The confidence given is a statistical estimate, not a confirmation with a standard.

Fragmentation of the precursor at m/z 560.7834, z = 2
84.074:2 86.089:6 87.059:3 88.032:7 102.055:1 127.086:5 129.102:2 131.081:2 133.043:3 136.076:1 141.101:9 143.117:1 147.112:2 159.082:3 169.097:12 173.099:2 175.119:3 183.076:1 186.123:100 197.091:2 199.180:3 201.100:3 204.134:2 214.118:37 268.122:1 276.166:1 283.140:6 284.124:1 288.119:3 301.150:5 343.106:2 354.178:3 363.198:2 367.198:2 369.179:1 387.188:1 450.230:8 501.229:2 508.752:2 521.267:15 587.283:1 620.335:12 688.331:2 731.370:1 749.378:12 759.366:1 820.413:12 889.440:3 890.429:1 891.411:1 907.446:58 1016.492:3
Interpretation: NVSAEVASSTR [confident]
Mods: none | Formula: C44H77N15O19 | Matched intensity: 77% | Bond coverage: 9 of 10 | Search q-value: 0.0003 | Neutral mass: 1119.552 Da
Fragment annotation:
84.074 2 unassigned
86.089 6 unassigned
87.059 3 unassigned
88.032 7 unassigned
102.055 1 imm E
127.086 5 unassigned
129.102 2 unassigned
131.081 2 unassigned
133.043 3 unassigned
136.076 1 unassigned
141.101 9 unassigned
143.117 1 unassigned
147.112 2 unassigned
159.082 3 unassigned
169.097 12 unassigned
173.099 2 unassigned
175.119 3 y1
183.076 1 unassigned
186.123 100 a2
197.091 2 b2-NH3
199.180 3 unassigned
201.100 3 unassigned
204.134 2 unassigned
214.118 37 b2
268.122 1 unassigned
276.166 1 y2
283.140 6 b3-H2O
284.124 1 b3-NH3
288.119 3 internal SAE
301.150 5 b3
343.106 2 unassigned
354.178 3 b4-H2O
363.198 2 y3
367.198 2 unassigned
369.179 1 unassigned
387.188 1 internal VSAE
450.230 8 y4
501.229 2 b5
508.752 2 unassigned
521.267 15 y5
587.283 1 unassigned
620.335 12 y6
688.331 2 unassigned
731.370 1 y7-H2O
749.378 12 y7
759.366 1 unassigned
820.413 12 y8
889.440 3 y9-H2O
890.429 1 unassigned
891.411 1 unassigned
907.446 58 y9
1016.492 3 unassigned

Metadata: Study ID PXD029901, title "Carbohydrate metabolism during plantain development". Organism(s): Musa AAB Group. Recorded for this sample: material: fruit pulp; extract: phenol extraction, ammonium acetate precipitation, tryptic digest. Protein digestion was performed with trypsin. Run on Q Exactive.